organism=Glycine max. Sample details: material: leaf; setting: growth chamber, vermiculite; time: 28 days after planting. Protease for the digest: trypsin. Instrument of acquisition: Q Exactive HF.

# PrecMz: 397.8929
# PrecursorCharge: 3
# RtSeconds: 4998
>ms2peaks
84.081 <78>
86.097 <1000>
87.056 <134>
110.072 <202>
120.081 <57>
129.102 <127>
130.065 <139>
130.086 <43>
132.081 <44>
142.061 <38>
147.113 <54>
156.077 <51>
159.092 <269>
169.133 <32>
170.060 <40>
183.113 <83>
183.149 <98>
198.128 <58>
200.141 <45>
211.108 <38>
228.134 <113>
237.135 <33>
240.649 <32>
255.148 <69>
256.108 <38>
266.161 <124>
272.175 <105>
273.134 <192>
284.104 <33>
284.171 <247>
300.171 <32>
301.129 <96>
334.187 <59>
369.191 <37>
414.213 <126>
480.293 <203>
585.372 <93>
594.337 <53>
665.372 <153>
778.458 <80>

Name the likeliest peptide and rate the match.
INWLANPVHK
Posterior probability: 99%

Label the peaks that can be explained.
y_1 147.113 | y_2 284.171 | y_4 480.293 | y_4(2+) 240.649 | y_5 594.337 | y_6 665.372 | y_7 778.458 | b_2 228.134 | b_3 414.213 | y_1-18 129.102 | y_1-17 130.086 | y_2-18 266.161 | b_2-17 211.108 | a_2 200.141 | VH internal 237.135 | WL-28 internal 272.175 | NW-28 internal 273.134 | WL internal 300.171 | NW internal 301.129 | PVH internal 334.187 | immonium K-17 84.081 | immonium L/I 86.097 | immonium N 87.056 | immonium H 110.072 | immonium W 159.092

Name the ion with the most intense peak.
m/z 86.097 = immonium L/I; the immonium ion of leucine or isoleucine.

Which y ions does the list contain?
y1, y2, y4, y5, y6 and y7.

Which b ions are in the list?
b2 and b3.

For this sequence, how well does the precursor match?
Expected m/z 397.8926; deviation +0.7 ppm.